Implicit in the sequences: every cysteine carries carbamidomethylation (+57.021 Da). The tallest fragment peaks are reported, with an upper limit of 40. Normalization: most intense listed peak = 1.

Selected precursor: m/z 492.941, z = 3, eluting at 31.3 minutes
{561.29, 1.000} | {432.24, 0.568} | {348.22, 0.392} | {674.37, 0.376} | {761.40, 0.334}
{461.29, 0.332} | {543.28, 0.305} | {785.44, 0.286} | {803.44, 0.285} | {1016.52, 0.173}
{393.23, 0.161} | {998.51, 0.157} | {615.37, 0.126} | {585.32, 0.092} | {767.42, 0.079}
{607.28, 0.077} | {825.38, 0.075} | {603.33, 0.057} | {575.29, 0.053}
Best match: LPHLPGTSIEGVEK 0.90
Mods: none
Backbone bonds with an ion: 6 of 13
Neutral mass: 1475.801 Da
Stretches of unproven order: L1-L4, P5-G6, G11-K14
Ion assignments: 561.29 = y5+, 432.24 = y4+, 674.37 = y6+, 761.40 = y7+, 461.29 = b4+, 543.28 = y5-H2O+, 785.44 = b8-H2O+, 803.44 = b8+, 1016.52 = y10+, 998.51 = y10-H2O+, 615.37 = b6+, 603.33 = int PHLPGT

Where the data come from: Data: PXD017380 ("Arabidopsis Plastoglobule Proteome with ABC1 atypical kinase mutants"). Organism: Arabidopsis thaliana. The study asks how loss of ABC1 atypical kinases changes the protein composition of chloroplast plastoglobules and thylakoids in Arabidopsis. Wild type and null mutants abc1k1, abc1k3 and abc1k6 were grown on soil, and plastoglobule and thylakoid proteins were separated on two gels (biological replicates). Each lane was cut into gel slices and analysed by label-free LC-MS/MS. The sample: strain: Col-0; time: 2.5 weeks growth; medium: soil, 16 hour photoperiod. Digestion protease: trypsin. Spectrometer: Q Exactive.